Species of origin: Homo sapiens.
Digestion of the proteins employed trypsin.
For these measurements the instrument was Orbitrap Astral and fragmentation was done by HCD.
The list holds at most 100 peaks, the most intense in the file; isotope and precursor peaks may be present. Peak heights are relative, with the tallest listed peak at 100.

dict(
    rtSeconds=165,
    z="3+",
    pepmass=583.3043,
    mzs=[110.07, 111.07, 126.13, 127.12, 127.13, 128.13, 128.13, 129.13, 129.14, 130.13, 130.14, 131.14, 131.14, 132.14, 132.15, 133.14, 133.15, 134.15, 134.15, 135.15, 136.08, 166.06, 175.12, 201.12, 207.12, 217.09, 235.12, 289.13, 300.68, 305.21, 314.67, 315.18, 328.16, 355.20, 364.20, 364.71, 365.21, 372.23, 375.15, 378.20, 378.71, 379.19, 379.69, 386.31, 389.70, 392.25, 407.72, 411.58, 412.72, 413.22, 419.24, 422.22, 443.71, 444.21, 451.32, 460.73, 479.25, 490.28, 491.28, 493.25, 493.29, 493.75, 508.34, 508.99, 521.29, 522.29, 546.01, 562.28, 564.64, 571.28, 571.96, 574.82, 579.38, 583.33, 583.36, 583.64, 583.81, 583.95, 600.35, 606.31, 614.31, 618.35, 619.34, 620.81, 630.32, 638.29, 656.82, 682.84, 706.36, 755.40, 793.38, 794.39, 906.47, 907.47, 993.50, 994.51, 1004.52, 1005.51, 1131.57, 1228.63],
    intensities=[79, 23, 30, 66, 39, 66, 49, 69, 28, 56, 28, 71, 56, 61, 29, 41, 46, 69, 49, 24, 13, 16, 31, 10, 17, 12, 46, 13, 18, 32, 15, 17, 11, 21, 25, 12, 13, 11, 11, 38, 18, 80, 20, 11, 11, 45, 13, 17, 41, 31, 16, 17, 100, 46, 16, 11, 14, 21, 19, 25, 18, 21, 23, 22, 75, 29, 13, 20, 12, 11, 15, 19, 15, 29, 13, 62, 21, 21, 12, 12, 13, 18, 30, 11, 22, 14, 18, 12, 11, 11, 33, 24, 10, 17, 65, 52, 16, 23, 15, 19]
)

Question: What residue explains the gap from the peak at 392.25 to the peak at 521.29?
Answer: A difference of 129.04 is observed; it matches glutamate (E), residue mass 129.04.

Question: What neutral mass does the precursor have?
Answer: Mass (neutral) 1746.891 Da, computed as (m/z − 1.00728) × 3.

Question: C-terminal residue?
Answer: Arginine, symbol R.

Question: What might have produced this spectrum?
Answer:
#1 (+304.21)-SEPHSLSSEALMR [99%]

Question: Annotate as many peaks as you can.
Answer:
| m/z | ion |
|---|---|
| 110.07 | imm. H |
| 126.13 | tag reporter |
| 127.12 | tag reporter |
| 127.13 | tag reporter |
| 128.13 | tag reporter |
| 128.13 | tag reporter |
| 129.13 | tag reporter |
| 129.14 | tag reporter |
| 130.13 | tag reporter |
| 130.14 | tag reporter |
| 131.14 | tag reporter |
| 131.14 | tag reporter |
| 132.14 | tag reporter |
| 132.15 | tag reporter |
| 133.14 | tag reporter |
| 133.15 | tag reporter |
| 134.15 | tag reporter |
| 134.15 | tag reporter |
| 135.15 | tag reporter |
| 175.12 | y1 |
| 289.13 | y2-NH3 |
| 305.21 | intact tag |
| 375.15 | int SSEA |
| 378.20 | b4(2+) |
| 378.71 | b4(2+)+i |
| 392.25 | b1 |
| 412.72 | b5-H2O(2+) |
| 413.22 | b5-H2O(2+)+i |
| 419.24 | y3 |
| 490.28 | y4 |
| 493.29 | a2 |
| 521.29 | b2 |
| 522.29 | b2+i |
| 614.31 | y11(2+) |
| 620.81 | b9-H2O(2+) |
| 706.36 | y6 |
| 755.40 | b4 |
| 793.38 | y7 |
| 794.39 | y7+i |
| 906.47 | y8 |
| 993.50 | y9 |
| 994.51 | y9+i |

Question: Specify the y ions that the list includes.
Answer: y1, y3, y4, y6, y7, y8, y9 and y11.

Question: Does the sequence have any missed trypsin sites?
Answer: None.